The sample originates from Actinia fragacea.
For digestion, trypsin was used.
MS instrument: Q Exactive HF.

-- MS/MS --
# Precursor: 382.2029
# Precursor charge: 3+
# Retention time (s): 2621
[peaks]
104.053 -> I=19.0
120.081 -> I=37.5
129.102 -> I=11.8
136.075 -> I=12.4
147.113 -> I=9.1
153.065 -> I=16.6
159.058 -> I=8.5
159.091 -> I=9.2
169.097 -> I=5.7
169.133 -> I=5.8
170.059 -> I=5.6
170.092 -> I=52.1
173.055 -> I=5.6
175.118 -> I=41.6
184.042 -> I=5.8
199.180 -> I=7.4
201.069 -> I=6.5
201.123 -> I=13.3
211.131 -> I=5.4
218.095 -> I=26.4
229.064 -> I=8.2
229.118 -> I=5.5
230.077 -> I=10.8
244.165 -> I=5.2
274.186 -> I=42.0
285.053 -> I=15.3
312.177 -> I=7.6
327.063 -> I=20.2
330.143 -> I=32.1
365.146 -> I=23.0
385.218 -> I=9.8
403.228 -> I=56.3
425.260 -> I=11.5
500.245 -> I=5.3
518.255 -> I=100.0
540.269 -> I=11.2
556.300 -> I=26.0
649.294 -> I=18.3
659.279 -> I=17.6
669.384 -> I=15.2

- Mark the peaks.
  104.053 = imm(M), 120.081 = imm(F), 175.118 = y1, 230.077 = internal DGG, 312.177 = y2, 425.260 = y3, 556.300 = y4, 669.384 = y5

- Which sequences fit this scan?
  VDGGFLMIHR
Certainty: 99%